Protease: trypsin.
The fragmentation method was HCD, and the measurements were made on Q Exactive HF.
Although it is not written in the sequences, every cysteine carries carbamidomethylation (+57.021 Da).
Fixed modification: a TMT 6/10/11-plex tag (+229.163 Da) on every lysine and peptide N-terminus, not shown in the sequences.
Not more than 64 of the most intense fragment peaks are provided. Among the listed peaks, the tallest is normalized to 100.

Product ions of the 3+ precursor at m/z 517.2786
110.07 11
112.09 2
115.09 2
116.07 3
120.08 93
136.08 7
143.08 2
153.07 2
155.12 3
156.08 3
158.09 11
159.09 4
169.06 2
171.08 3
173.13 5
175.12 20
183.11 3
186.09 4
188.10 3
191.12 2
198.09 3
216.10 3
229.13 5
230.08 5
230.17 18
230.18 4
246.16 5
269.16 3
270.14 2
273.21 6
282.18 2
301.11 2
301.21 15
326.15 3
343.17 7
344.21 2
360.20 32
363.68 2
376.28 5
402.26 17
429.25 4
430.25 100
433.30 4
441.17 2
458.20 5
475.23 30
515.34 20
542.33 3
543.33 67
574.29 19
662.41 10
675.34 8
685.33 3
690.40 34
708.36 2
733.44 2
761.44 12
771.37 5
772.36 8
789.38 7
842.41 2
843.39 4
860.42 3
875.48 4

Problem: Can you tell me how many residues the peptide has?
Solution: Length: 12 residues.

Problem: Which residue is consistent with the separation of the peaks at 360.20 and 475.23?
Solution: A difference of 115.03 is observed; it matches aspartate (D), residue mass 115.03.

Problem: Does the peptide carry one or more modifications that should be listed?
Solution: Affirmative: deamidation on Q2.

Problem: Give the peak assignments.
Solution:
- 175.12: y1 +R
- 246.16: y2 +A
- 360.20: y3 +N
- 475.23: y4 +D
- 574.29: y5 +V
- 675.34: y6 +T
- 789.38: y7 +N
- 860.42: y8 +A
- 301.21: b1 +A
- 430.25: b2 +Q[+0.9840]
- 543.33: b3 +I
- 690.40: b4 +F
- 761.44: b5 +A
- 875.48: b6 +N
- 158.09: y1-17
- 229.13: y2-17
- 343.17: y3-17
- 458.20: y4-17
- 771.37: y7-18
- 772.36: y7-17
- 842.41: y8-18
- 843.39: y8-17
- 273.21: a1
- 402.26: a2
- 515.34: a3
- 662.41: a4
- 733.44: a5
- 186.09: int(AN)
- 188.10: int(NT-28)
- 198.09: int(NT-18)
- 216.10: int(NT)
- 230.08: int(DN)
- 301.11: int(DNA)
- 112.09: immonium R-17
- 120.08: immonium F
- 230.17: cleaved tag

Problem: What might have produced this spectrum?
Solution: AQ[+0.9840]IFANTVDNAR
Match probability: 0.99
Lower-ranked matches: n/a

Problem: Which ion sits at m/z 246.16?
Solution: m/z 246.16 = y2; the last 2 residues (AR), charge 1+.

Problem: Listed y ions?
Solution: y1, y2, y3, y4, y5, y6, y7 and y8.

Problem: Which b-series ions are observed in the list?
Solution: b1, b2, b3, b4, b5 and b6.

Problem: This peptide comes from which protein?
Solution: Keratin, type I cytoskeletal 18 (KRT18, P05783), residues 138 to 149.